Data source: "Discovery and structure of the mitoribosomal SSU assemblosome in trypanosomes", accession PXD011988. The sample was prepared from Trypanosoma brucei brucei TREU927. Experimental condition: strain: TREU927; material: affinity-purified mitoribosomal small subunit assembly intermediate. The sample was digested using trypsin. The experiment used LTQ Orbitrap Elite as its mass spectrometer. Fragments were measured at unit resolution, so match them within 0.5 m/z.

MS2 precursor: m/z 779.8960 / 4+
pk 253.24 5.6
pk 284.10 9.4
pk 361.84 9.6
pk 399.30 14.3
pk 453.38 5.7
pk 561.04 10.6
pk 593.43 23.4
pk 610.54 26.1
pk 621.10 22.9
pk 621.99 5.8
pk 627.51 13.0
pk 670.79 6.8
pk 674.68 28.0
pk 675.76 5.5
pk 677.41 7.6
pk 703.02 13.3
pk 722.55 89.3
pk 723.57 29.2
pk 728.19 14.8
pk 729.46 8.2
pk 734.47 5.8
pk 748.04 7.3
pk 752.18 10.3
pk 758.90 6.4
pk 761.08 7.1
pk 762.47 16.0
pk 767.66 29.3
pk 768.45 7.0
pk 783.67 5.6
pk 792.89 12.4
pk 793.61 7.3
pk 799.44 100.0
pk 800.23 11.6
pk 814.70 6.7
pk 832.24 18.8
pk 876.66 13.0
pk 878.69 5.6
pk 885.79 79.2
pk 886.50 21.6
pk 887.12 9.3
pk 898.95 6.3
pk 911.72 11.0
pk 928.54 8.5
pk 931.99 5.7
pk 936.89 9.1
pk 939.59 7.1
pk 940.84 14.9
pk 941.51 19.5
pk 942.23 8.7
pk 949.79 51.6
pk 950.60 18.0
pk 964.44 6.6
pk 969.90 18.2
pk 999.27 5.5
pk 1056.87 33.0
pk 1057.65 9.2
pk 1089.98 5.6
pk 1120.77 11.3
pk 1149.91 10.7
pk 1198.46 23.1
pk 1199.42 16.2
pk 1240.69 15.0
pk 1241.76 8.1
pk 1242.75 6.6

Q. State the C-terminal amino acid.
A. Lysine [K].

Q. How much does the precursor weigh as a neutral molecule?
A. Computed: 3115.555 Da. Method: (m/z − 1.00728) × 4.

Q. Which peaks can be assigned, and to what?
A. 593.43: y4 | 1240.69: y9 | 621.10: y9++ | 677.41: y10++ | 728.19: y11++ | 885.79: y13++ | 949.79: y14++ | 999.27: y15++ | 1056.87: y16++ | 1149.91: y18++ | 1198.46: y19++ | 799.44: y19+++ | 722.55: b6 | 361.84: b6++ | 876.66: b8 | 1120.77: b10 | 561.04: b10++ | 610.54: b11++ | 674.68: b12++ | 767.66: b13++ | 832.24: b14++ | 783.67: y12-H2O++ | 253.24: b2-NH3 | 723.57: b6 isotope | 1241.76: y9 isotope

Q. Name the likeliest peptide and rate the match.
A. LRPLIEPGEDVQWETLPSYYHWYPK (99%)

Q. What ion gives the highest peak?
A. m/z 799.44 represents y19+++, namely the last 19 residues (PGEDVQWETLPSYYHWYPK), charge 3+.

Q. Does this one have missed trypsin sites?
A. It has none.

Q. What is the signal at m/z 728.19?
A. Assignment for m/z 728.19: y11++, i.e. the last 11 residues (TLPSYYHWYPK), charge 2+.

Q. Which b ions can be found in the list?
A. b6, b8, b10, b11, b12, b13 and b14.